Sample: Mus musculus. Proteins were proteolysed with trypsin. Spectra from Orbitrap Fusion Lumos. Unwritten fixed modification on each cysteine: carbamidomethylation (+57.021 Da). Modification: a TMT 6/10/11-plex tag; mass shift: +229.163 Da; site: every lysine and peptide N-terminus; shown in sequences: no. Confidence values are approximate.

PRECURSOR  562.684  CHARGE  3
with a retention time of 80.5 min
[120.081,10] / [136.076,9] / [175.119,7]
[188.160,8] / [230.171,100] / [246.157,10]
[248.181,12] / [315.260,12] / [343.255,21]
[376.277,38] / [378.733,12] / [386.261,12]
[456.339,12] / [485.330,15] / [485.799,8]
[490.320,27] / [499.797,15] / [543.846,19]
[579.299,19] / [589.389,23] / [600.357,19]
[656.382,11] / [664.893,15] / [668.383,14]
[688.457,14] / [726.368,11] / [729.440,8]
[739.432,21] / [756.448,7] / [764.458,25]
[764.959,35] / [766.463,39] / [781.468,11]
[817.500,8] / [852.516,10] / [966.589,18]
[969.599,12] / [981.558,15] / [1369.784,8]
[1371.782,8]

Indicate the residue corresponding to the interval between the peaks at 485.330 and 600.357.
With a residue mass of 115.027, aspartate (D) matches the gap of 115.027.

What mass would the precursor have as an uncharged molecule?
1685.030 Da, calculated as (m/z − 1.00728) × 3.

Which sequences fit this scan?
* GVVDRLEVVNK: 99%

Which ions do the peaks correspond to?
230.171 tag ion, 376.277 y1, 378.733 b5^2, 386.261 b2, 485.330 b3, 490.320 y2, 499.797 b7^2, 543.846 y7^2, 589.389 y3, 600.357 b4, 688.457 y4, 739.432 b5-NH3, 817.500 y5, 852.516 b6-NH3, 981.558 b7-NH3